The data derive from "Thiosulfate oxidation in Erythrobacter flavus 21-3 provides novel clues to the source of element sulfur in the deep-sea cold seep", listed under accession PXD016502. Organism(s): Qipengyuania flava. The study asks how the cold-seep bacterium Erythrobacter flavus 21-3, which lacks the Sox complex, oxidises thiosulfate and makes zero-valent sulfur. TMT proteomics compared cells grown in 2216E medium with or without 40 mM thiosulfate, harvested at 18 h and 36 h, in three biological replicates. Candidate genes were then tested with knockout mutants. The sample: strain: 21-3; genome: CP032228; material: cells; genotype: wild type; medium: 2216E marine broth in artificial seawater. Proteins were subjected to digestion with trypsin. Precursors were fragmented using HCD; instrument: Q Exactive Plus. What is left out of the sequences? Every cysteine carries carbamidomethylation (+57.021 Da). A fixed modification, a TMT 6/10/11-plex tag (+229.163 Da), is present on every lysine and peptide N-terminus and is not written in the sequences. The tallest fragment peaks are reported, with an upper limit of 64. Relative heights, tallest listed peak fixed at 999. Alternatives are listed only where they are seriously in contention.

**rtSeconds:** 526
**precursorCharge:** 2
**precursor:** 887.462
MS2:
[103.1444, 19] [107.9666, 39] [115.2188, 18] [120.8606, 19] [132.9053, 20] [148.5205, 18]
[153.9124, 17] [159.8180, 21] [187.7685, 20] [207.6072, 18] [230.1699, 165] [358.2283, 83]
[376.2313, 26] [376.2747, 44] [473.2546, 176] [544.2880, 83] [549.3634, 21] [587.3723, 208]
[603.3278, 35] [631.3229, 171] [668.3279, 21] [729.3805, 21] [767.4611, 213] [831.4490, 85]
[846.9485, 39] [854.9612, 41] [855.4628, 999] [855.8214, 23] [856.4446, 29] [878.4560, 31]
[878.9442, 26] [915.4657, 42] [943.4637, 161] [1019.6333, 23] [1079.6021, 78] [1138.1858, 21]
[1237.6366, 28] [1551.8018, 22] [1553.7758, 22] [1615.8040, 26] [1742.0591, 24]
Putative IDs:
#1 QDASPSQPM(ox)PNK [almost certain]
Modifications: oxidation on M9
Cleavages seen: 7 of 11
Species: Qipengyuania flava
What each peak is: 230.1699 intact tag, 358.2283 b1, 376.2747 y1, 473.2546 b2, 544.2880 b3, 587.3723 y3, 603.3278 a4, 631.3229 b4, 767.4611 y5-CH4SO, 831.4490 y5, 855.4628 precursor-CH4SO 2+, 878.4560 precursor-H2O 2+, 878.9442 precursor-NH3 2+, 915.4657 a7, 943.4637 b7, 1079.6021 y8-CH4SO